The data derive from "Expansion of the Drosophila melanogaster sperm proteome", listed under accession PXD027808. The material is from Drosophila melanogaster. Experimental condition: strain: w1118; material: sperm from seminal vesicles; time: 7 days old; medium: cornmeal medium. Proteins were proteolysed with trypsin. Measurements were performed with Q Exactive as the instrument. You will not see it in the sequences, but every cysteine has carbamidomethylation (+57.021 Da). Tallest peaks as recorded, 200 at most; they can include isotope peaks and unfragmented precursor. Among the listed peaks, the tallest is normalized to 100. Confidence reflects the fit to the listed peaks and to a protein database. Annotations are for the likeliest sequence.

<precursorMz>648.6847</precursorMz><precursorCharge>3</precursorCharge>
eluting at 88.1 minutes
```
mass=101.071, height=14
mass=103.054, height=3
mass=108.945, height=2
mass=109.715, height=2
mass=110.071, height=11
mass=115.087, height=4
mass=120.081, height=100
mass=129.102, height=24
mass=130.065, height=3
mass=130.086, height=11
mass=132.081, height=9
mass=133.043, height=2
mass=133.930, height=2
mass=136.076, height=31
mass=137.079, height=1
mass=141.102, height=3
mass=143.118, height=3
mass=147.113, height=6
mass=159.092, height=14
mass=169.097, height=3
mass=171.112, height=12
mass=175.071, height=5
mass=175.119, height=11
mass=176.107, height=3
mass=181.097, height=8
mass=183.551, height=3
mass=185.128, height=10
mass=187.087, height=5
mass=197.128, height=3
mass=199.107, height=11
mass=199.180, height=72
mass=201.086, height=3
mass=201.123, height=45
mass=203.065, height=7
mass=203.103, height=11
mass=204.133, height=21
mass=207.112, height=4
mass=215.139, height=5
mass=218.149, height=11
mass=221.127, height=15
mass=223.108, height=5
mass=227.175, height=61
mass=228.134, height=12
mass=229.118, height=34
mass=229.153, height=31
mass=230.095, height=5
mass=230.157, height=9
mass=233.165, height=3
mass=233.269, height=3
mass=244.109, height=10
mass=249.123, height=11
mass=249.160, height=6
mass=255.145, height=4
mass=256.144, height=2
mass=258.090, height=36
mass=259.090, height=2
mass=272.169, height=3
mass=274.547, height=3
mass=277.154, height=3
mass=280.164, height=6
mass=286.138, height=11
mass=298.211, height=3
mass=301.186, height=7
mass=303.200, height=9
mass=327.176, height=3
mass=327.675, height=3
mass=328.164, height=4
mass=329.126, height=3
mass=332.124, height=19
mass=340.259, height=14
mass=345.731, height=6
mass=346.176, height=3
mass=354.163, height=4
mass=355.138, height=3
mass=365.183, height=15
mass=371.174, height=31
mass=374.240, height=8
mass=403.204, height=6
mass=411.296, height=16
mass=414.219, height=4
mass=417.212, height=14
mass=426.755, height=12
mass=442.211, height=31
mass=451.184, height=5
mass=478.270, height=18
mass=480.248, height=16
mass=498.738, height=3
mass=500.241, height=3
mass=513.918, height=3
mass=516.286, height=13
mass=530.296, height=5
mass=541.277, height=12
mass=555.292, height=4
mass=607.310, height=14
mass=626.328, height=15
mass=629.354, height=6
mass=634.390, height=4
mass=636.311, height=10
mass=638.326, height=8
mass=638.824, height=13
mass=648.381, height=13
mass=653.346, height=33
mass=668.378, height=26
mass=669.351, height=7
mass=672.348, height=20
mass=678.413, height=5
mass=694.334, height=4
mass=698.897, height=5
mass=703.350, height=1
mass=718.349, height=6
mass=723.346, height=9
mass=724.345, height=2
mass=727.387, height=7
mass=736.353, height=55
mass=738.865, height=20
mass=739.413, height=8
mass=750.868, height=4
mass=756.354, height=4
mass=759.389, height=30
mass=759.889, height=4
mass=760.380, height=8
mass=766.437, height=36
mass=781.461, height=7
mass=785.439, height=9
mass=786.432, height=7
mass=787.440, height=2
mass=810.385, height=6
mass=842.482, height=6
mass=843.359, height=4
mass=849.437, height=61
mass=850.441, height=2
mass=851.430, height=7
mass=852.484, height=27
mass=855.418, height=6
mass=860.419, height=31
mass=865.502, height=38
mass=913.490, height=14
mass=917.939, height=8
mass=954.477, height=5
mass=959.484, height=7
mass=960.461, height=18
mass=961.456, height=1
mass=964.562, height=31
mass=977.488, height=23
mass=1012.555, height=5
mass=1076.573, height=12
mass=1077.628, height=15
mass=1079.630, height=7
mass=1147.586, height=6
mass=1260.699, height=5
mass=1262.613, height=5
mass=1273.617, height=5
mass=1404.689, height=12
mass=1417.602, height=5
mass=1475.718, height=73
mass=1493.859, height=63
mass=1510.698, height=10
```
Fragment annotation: 175.12 -> y1 +R | 403.20 -> y3 +NN | 516.29 -> y4 +I | 653.35 -> y5 +H | 327.18 -> y5 2+ | 766.44 -> y6 +L | 865.50 -> y7 +V | 964.56 -> y8 +V | 698.90 -> y12 2+ | 1493.86 -> y13 +P | 203.07 -> b2 +DS | 451.18 -> b4 +FT | 636.31 -> y5-NH3 | 332.12 -> b3-H2O | 175.07 -> a2 | 328.16 -> internal FTP-H2O | 346.18 -> internal FTP | 417.21 -> internal PTFA | 530.30 -> internal PTFAL | 110.07 -> imm H | 120.08 -> imm F
Interpretation: DSFTPTFALVVLHINNR (confident)
Formula: C89H138N24O25 | Monoisotopic mass: 1943.0265 Da | Precursor mass error: +3.0 ppm | Explained intensity: 21% | Backbone bonds with an ion: 10 of 16 | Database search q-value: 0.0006 | Protein: Glucose-6-phosphate 1-dehydrogenase (G6pdl, Q9VNW4) | Position in protein: 316-332 | Protein's organism: Drosophila melanogaster | Measured neutral mass: 1943.032 Da | Residues the ladder does not order: D1-S2, F3-T4, T6-L9